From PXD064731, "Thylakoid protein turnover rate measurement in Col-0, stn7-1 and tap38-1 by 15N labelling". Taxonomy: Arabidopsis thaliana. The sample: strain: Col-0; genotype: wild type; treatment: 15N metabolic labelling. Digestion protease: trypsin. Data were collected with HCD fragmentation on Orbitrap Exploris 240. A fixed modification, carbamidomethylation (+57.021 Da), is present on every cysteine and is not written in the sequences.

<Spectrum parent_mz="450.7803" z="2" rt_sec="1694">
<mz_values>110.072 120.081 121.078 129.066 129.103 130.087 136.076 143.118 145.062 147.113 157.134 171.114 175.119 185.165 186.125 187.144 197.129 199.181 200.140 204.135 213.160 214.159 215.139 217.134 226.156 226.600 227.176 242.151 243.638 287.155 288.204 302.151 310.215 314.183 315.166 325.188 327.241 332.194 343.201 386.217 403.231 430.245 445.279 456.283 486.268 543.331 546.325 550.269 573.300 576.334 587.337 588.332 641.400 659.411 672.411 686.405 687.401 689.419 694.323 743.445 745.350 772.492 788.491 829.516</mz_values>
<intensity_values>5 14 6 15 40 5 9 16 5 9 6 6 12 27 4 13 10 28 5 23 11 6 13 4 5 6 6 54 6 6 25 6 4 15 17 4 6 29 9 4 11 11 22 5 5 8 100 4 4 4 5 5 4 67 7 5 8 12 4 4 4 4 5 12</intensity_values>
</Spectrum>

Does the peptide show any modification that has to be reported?
Nope.

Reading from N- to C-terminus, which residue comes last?
K, lysine.

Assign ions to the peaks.
b_2 at 129.066, y_1-18 at 129.103, y_1-17 at 130.087, internal GL-28 at 143.118, y_1 at 147.113, internal GL at 171.114, y_2-18 at 186.125, internal IT-28 at 187.144, internal IT-18 at 197.129, internal LI-28 at 199.181, y_2 at 204.135, internal IT at 215.139, internal LI at 227.176, b_3 at 242.151, y_3-18 at 314.183, y_3-17 at 315.166, internal TIQ-18 at 325.188, y_3 at 332.194, internal TIQ at 343.201, y_4 at 445.279, b_5 at 456.283, y_5 at 546.325, y_6-18 at 641.400, y_6 at 659.411, y_7 at 772.492, y_8 at 829.516

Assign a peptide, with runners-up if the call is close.
AGLITIQGK
Match probability: 99%

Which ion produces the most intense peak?
The peak at m/z 546.325 is y_5: the last 5 residues (TIQGK), charge 1+.